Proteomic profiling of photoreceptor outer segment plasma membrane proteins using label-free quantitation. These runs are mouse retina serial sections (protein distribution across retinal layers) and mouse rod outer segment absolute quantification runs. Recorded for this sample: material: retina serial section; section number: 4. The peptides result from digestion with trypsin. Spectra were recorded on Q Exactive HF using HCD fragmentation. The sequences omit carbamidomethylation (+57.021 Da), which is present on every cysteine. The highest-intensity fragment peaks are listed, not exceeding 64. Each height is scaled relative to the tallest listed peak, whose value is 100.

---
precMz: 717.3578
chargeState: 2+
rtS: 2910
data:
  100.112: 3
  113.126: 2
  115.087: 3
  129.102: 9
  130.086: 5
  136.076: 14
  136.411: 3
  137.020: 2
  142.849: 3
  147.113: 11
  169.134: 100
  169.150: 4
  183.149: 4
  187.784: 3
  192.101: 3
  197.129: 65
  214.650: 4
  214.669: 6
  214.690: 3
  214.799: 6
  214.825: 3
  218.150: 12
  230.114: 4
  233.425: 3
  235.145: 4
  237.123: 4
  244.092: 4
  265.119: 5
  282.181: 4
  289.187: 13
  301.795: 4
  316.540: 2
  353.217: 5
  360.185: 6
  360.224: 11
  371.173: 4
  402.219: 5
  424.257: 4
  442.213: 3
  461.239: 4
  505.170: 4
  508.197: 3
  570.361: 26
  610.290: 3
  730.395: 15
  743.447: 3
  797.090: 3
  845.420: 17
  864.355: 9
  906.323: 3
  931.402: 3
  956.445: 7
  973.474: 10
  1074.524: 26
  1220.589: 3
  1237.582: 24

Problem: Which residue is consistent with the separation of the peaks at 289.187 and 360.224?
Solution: The two peaks differ by 71.037; this matches alanine (A), residue mass 71.037.

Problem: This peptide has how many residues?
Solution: Number of residues: 13.

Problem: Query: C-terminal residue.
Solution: K, lysine.

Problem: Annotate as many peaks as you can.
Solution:
- 147.113: y1
- 218.150: y2
- 289.187: y3
- 360.224: y4
- 570.361: y6
- 730.395: y7
- 845.420: y8
- 973.474: y9
- 1074.524: y10
- 1237.582: y11
- 197.129: b2
- 461.239: b4
- 864.355: b7
- 129.102: y1-H2O
- 130.086: y1-NH3
- 956.445: y9-NH3
- 610.290: y11-H2O²⁺
- 169.134: a2
- 230.114: int. TQ
- 237.123: int. YT-CO
- 244.092: int. QD
- 265.119: int. YT
- 282.181: int. PLA
- 353.217: int. PLAA
- 371.173: int. CPL
- 424.257: int. PLAAA
- 442.213: int. CPLA
- 505.170: int. TQDC
- 136.076: Y immonium

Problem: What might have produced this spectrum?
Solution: PVYTQDCPLAAAK (firm)

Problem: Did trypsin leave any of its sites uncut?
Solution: No missed sites.

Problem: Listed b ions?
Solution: b2, b4 and b7.